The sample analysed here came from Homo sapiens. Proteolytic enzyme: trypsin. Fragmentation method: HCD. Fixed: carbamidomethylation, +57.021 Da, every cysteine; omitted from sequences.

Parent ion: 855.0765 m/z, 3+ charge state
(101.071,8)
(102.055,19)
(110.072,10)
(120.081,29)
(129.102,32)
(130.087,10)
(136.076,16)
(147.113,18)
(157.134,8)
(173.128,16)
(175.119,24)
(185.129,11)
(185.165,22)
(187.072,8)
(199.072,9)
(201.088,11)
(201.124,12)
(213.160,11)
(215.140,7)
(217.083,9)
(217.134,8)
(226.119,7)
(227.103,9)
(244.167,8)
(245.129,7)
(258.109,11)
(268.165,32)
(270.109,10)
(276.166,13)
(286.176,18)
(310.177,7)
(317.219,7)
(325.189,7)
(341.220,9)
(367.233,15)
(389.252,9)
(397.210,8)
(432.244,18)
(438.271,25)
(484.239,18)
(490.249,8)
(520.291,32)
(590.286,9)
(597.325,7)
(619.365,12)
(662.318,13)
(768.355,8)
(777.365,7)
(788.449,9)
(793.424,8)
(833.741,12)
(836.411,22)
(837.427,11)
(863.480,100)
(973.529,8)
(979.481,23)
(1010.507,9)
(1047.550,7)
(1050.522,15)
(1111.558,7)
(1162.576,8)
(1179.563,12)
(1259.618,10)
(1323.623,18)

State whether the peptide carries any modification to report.
Yes. Modification(s): oxidation on M18.

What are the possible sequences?
1. KGPPLGGGEGEAESADTM[+15.9949]PFVMLTR: 99%

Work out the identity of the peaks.
102.055: E immonium, 120.081: F immonium, 175.119: y1, 258.109: GEA internal, 268.165: PLG internal, 276.166: y2, 325.189: PLGG internal, 389.252: y3, 397.210: b9++, 432.244: y7++, 490.249: b11++, 520.291: y4, 590.286: b13++, 619.365: y5, 768.355: b17-H2O++, 777.365: b17++, 793.424: b9, 833.741: parent-CH4SO+++, 863.480: y7, 979.481: b11, 1010.507: y8, 1050.522: b12, 1111.558: y9, 1179.563: b13

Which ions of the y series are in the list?
y1, y2, y3, y4, y5, y7, y8 and y9.